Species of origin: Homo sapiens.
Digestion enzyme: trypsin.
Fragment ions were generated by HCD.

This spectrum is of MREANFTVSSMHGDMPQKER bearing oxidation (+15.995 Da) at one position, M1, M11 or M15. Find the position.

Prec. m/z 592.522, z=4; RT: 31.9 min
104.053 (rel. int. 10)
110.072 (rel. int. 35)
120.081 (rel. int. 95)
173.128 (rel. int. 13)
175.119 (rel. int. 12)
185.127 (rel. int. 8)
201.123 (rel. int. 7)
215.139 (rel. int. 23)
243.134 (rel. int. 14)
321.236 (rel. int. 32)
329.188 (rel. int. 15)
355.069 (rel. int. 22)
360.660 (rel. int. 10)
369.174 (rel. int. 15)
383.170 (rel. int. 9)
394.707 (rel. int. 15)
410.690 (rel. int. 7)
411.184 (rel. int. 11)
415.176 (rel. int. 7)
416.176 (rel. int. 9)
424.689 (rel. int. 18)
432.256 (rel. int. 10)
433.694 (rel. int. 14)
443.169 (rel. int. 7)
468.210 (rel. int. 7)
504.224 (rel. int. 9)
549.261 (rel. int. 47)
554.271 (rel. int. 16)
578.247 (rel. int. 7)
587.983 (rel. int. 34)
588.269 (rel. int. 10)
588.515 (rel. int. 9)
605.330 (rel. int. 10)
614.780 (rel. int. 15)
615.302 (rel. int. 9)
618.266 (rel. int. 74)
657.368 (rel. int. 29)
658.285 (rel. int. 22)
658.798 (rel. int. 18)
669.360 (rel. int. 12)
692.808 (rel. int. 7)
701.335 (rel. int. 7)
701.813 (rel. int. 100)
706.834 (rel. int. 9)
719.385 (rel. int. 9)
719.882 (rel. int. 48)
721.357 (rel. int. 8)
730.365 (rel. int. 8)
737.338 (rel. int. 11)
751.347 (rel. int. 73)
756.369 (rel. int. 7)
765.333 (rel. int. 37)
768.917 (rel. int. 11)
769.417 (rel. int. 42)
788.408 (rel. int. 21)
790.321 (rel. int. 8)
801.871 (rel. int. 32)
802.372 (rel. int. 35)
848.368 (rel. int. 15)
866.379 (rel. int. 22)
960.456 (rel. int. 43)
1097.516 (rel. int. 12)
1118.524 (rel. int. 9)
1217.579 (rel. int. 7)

Evidence: b_5 at 618.266, y_12^2+ at 701.813 and y_13^2+ at 751.347. Fits M1. Does not fit M11. Localization to M1 is in line with b_5 at 618.266, y_12^2+ at 701.813 and y_13^2+ at 751.347; localization to M15 is not. Result: site M1, M(+15.99)REANFTVSSMHGDMPQKER.

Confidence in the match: 0.99
Ions assigned:
y_1: 175.119
y_3: 432.256
y_5: 657.368
y_5^2+: 329.188
y_6: 788.408
y_6^2+: 394.707
y_8: 960.456
y_9: 1097.516
y_9^2+: 549.261
y_10^2+: 614.780
y_12^2+: 701.813
y_12^3+: 468.210
y_13^2+: 751.347
y_14^2+: 801.871
b_4: 504.224
b_5: 618.266
b_6: 765.333
b_6^2+: 383.170
b_7: 866.379
b_7^2+: 433.694
y_12-18^2+: 692.808
b_3-18: 415.176
b_5-64: 554.271
b_6-64: 701.335
b_7-18: 848.368
b_7-18^2+: 424.689
a_6: 737.338
prec-17^4+: 588.269
TV-28 internal: 173.128
TV internal: 201.123
SSMH internal: 443.169
imm(M): 104.053
imm(H): 110.072
imm(F): 120.081
prec-17^4+ 13C: 588.515
y_14^2+ 13C: 802.372